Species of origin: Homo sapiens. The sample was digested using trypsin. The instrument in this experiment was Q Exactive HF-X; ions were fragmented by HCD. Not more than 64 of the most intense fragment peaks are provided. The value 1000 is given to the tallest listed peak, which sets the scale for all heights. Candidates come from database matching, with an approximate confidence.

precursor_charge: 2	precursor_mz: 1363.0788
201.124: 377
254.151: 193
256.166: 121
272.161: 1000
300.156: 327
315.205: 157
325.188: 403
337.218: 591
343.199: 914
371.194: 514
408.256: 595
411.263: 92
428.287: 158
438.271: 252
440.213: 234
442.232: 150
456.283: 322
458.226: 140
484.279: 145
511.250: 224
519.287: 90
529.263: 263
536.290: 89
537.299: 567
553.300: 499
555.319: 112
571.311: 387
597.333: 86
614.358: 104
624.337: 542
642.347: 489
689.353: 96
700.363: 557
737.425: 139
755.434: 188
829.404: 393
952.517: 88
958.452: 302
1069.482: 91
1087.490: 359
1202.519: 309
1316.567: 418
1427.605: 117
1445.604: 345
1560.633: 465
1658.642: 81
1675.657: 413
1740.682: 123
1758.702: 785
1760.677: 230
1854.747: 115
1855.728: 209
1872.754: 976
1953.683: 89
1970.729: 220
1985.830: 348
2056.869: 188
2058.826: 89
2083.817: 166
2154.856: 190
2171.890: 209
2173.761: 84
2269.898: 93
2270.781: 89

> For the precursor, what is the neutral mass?
From (m/z − 1.00728) × 2 we get 2724.143 Da.

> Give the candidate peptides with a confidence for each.
SLAALDALNT[+79.9663]DDENDEEEYEAWK[+4.0251]
Confidence in the match: 0.99

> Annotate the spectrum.
272.16 (b3), 1872.75 (y15-H3PO4), 343.20 (b4), 1758.70 (y14-H3PO4), 408.26 (y3), 337.22 (y2), 537.30 (y4), 700.36 (y5), 624.34 (b7-H2O), 371.19 (int. AALD), 553.30 (b6-H2O), 642.35 (b7), 1560.63 (y12), 1316.57 (y10), 1675.66 (y13), 325.19 (b4-H2O), 829.40 (y6), 571.31 (b6), 201.12 (b2), 1087.49 (y8), 1985.83 (y16-H3PO4), 1445.60 (y11), 300.16 (int. ALD), 456.28 (b5), 1202.52 (y9), 958.45 (y7), 438.27 (b5-H2O), 1970.73 (y15), 2171.89 (y18-H3PO4), 254.15 (b3-H2O), 2154.86 (y17), 755.43 (b8), 2056.87 (y17-H3PO4), 2083.82 (y16), 428.29 (a5), 315.21 (a4), 737.43 (b8-H2O), 256.17 (int. LAA), 1427.61 (y11-H2O), 1069.48 (y8-H2O), 519.29 (y4-H2O), 1953.68 (y15-NH3), 952.52 (b10-H3PO4), 1658.64 (y13-NH3)

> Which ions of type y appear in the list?
y2, y3, y4, y5, y6, y7, y8, y9, y10, y11, y12, y13, y15, y16 and y17.

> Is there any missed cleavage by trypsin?
The peptide contains none.